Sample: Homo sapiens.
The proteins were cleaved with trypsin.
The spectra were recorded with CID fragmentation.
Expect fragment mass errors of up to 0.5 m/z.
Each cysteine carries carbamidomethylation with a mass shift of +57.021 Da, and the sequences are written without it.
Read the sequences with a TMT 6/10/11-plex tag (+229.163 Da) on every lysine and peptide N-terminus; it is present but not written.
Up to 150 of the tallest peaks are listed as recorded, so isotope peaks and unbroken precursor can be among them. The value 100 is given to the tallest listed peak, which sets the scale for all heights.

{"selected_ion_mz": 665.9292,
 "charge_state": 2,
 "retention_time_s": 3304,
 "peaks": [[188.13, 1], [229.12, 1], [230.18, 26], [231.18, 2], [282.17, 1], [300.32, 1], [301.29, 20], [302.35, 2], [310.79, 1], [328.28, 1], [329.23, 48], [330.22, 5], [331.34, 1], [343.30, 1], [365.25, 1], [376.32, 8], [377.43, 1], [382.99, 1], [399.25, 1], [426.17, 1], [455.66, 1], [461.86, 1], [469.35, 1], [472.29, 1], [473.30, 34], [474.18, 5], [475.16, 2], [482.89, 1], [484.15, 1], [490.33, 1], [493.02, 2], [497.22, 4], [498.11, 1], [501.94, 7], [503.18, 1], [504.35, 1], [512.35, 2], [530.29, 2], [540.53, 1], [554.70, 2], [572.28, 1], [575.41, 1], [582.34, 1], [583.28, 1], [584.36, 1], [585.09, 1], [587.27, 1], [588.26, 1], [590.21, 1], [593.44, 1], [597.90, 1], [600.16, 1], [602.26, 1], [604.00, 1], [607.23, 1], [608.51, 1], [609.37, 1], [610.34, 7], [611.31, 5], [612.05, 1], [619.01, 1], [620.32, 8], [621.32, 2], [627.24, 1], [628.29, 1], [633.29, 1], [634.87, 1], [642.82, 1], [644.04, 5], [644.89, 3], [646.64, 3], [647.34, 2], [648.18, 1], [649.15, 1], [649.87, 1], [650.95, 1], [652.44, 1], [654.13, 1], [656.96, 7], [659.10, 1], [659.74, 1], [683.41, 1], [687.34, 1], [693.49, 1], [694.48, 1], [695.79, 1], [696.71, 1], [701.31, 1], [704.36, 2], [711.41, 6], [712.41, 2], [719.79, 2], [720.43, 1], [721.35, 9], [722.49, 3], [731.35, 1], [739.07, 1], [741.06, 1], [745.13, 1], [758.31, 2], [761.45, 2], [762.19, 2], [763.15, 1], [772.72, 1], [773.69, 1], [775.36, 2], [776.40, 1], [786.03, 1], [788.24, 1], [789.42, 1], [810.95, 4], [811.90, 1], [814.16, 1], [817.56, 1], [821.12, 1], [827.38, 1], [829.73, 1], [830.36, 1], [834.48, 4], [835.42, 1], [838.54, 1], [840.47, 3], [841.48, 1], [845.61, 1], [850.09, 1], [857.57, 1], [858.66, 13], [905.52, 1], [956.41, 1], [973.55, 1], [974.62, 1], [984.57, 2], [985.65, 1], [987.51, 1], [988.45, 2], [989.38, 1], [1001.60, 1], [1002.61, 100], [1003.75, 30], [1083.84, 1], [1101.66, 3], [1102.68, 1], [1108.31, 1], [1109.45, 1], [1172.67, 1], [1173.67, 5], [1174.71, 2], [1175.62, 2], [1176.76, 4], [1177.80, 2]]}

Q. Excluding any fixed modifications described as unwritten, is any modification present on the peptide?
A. No, none to report.

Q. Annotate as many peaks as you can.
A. 376.32: y1+, 473.30: y2+, 620.32: y3+, 721.35: y4+, 834.48: y5+, 1002.61: y7+, 501.94: y7++, 329.23: b1+, 497.22: b3+, 610.34: b4+, 711.41: b5+, 858.66: b6+, 984.57: y7-H2O+, 840.47: b6-H2O+, 301.29: a1+, 656.96: precursor-H2O++, 377.43: y1+ isotope, 474.18: y2+ isotope, 498.11: b3+ isotope, 621.32: y3+ isotope, 712.41: b5+ isotope, 722.49: y4+ isotope, 835.42: y5+ isotope, 841.48: b6-H2O+ isotope, 985.65: y7-H2O+ isotope, 1003.75: y7+ isotope

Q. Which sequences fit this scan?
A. VPALTFPK, probability 99%

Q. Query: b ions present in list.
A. b1, b3, b4, b5 and b6.